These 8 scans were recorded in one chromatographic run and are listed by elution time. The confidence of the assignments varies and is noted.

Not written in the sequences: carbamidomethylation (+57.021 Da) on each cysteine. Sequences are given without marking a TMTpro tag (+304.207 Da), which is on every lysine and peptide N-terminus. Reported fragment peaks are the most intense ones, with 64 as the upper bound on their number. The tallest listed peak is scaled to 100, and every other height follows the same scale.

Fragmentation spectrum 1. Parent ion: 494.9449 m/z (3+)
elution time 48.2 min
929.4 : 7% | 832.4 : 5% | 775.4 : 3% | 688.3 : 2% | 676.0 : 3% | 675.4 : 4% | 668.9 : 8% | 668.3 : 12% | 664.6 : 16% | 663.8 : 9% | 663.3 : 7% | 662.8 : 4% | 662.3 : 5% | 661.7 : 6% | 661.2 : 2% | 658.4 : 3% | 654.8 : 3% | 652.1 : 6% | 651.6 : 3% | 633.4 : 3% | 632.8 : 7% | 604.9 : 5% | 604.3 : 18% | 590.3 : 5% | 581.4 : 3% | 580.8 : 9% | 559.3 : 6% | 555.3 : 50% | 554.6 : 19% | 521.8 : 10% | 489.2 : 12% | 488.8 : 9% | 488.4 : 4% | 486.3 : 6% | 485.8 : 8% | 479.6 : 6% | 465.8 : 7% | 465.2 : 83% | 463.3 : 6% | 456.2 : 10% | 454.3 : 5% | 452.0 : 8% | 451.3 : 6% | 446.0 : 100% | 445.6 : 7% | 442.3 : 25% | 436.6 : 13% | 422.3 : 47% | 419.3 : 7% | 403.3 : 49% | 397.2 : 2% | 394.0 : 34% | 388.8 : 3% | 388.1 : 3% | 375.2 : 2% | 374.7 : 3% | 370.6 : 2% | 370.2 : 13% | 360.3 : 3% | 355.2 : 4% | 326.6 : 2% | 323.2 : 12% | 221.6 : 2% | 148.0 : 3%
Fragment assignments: no ion series assigned
Matches: not identified
Precursor neutral mass: 1481.813 Da

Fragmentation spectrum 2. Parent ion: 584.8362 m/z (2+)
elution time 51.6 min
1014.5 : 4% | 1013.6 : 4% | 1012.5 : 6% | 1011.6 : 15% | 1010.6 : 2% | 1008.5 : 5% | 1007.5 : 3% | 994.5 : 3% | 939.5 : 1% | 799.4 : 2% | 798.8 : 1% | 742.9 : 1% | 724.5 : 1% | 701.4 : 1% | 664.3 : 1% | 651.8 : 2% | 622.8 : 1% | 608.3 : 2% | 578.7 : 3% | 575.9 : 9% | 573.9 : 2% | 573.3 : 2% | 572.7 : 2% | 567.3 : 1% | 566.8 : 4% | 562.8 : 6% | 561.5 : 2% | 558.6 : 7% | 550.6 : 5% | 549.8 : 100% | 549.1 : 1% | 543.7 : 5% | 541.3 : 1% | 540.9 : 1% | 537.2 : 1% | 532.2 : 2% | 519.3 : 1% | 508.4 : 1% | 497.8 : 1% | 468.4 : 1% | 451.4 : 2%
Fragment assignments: p-H2O++ (575.9), b7+ (994.5)
Matches:
1. TTTPFAAR (20%)
2. YGTGPLTR (10%)
3. YVERAAR (5%)
Precursor neutral mass: 1167.658 Da

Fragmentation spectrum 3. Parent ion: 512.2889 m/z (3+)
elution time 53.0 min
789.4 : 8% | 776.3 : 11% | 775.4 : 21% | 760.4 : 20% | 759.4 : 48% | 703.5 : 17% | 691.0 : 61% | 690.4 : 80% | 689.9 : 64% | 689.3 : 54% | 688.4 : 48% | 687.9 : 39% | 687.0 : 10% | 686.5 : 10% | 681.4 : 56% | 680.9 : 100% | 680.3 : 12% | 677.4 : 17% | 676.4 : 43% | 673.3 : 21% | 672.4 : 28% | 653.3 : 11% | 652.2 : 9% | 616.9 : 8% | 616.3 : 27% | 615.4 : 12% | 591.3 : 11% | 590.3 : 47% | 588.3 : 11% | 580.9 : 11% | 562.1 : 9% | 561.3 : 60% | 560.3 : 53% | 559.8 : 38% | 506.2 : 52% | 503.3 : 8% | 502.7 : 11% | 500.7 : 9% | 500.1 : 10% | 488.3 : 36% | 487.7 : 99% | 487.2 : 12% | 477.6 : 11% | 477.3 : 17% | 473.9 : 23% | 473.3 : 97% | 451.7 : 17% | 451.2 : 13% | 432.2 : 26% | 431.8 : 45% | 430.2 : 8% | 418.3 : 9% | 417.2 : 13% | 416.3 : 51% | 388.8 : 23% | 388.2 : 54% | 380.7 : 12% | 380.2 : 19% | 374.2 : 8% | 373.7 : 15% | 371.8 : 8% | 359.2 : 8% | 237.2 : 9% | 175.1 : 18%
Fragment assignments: y1+ (175.1), b4++ (373.7), b5++ (430.2), y8++ (473.3), b6++ (487.7), p-H2O+++ (506.2), y5+ (561.3), y5+ isotope (562.1), b8++ (580.9), b3+ (590.3), b3+ isotope (591.3), b9++ (616.3), y6+ (676.4), y6+ isotope (677.4), b10++ (680.9), y7+ (789.4)
Matches:
1. VADRLDSVAER (95%)
Chemical formula: C58[13C]7H112N18[15N]2O22
Precursor neutral mass: 1533.845 Da

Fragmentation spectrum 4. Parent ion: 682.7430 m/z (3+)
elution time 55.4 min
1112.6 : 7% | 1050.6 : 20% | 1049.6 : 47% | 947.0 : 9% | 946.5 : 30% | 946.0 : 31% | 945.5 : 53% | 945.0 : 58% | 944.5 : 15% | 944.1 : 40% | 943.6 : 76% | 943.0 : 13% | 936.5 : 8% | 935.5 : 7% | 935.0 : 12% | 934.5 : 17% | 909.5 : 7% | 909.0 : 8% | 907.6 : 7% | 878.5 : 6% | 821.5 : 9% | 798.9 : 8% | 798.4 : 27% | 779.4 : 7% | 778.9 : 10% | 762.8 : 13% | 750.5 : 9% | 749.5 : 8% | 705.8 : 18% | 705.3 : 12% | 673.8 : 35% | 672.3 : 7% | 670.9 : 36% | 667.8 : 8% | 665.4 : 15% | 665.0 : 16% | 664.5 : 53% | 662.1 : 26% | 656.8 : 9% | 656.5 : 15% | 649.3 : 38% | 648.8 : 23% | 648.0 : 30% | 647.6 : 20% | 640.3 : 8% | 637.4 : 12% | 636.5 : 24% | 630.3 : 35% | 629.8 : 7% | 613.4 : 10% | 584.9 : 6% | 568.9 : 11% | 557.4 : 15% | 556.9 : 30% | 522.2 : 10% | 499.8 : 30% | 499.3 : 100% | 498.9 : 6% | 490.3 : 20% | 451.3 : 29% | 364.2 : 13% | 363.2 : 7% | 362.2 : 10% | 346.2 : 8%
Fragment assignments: no ion series assigned
Matches: unassigned
Precursor neutral mass: 2045.207 Da

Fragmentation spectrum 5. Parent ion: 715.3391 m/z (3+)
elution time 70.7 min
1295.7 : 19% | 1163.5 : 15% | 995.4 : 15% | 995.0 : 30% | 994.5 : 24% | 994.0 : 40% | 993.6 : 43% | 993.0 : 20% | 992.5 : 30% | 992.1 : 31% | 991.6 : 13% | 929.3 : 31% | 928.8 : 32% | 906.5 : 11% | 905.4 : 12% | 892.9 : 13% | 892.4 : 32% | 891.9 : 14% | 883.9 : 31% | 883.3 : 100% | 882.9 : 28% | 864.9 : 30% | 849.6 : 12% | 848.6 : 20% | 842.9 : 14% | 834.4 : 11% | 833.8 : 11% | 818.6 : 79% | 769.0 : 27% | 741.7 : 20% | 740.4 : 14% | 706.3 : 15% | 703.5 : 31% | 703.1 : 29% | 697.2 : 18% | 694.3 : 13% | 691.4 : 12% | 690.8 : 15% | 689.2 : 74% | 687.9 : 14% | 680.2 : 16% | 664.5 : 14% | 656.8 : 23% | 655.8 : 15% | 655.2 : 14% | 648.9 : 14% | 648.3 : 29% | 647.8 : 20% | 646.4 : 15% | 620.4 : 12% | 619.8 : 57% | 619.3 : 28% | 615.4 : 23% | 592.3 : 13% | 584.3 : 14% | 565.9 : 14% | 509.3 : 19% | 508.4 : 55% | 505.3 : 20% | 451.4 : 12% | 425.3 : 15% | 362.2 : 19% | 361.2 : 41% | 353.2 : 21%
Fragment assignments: no ion series assigned
Matches: no peptide assigned
Precursor neutral mass: 2142.995 Da

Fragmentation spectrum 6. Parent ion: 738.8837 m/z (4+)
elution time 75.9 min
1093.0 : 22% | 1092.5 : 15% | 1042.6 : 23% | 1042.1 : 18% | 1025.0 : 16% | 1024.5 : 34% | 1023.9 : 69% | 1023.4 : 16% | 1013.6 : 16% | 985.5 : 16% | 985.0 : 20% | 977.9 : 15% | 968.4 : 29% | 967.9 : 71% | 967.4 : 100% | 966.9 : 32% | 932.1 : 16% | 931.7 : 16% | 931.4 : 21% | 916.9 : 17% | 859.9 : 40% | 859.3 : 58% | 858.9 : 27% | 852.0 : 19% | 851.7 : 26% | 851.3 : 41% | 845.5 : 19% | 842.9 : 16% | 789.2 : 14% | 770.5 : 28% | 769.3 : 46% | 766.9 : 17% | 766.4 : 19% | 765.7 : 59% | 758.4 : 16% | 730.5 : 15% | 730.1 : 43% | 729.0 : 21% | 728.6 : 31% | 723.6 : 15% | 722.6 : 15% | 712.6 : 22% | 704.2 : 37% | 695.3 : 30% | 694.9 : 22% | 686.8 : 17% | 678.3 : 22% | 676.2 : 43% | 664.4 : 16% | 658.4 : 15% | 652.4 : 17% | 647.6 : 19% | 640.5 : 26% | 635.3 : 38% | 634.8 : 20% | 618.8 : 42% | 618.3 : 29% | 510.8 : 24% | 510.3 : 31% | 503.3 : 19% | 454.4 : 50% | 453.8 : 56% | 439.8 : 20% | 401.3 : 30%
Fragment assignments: y3+ (401.3), b5++ (453.8), b2+ (503.3), b6++ (510.3), b8++ (618.3), y11++ (635.3), b3+ (640.5), y6+ (658.4), y18+++ (728.6), y13++ or b16+++ (765.7), b4+ (769.3), b4+ isotope (770.5), b19+++ (851.3), y14++ (859.3), y16++ (967.4), y17++ (1023.9)
Matches:
1. VVHEHLTDWFDRNPNEAADIIR via the M+1 peak (90%)
Chemical formula: C125[13C]7H200N36[15N]2O39
Precursor neutral mass: 2951.506 Da (M+1 peak)

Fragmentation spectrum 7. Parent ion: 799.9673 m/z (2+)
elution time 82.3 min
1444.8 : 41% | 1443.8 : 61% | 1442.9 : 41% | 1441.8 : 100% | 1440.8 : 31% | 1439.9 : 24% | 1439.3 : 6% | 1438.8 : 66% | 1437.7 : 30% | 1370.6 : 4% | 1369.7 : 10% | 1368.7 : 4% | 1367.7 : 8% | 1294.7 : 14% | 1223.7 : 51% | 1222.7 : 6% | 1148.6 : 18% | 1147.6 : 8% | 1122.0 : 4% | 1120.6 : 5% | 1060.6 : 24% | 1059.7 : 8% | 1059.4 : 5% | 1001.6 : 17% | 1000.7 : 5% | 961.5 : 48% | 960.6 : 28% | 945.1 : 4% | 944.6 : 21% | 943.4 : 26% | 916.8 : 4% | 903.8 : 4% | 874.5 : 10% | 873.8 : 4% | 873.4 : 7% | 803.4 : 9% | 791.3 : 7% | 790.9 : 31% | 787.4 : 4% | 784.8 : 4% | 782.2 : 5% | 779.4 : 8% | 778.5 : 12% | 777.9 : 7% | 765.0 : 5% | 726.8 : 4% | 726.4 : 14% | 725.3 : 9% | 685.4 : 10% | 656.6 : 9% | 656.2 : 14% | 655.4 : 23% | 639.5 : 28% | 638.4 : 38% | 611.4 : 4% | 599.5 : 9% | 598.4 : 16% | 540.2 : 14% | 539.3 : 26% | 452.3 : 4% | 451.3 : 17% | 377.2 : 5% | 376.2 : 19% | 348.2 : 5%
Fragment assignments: no ion series assigned
Matches: no confident match
Precursor neutral mass: 1597.920 Da

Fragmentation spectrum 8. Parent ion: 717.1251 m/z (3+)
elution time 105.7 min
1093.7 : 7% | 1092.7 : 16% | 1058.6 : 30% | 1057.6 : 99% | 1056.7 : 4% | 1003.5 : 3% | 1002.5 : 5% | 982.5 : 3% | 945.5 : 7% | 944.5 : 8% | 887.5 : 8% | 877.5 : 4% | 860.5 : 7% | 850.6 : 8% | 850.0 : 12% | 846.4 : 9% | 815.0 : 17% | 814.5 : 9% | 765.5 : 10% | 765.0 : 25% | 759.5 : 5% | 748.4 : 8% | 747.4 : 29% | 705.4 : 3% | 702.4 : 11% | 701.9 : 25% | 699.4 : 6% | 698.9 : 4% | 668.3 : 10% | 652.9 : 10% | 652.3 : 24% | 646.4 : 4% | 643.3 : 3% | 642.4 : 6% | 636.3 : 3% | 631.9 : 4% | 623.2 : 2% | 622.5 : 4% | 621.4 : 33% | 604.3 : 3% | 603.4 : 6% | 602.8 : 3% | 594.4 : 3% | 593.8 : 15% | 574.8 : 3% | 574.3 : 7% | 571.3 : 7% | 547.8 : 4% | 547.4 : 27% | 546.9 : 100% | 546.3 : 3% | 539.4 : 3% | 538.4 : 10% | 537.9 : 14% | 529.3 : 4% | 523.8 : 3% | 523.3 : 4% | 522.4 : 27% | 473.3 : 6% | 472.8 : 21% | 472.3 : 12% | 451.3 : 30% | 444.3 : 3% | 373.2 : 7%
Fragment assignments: no ion series assigned
Matches: none found
Precursor neutral mass: 2148.353 Da

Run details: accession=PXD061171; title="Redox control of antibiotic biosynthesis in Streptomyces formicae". Organism: Streptomyces formicae. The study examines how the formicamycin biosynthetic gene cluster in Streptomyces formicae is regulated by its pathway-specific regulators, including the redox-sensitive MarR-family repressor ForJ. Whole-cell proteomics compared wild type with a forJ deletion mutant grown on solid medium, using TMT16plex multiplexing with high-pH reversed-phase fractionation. Sample conditions: material: whole-cell biomass; medium: SFM agar; time: 5 days growth. The enzyme used for digestion was trypsin. Instrument used: Orbitrap Eclipse. Fragmentation used: CID. Fragment masses are of low resolution, good to about 0.5 m/z.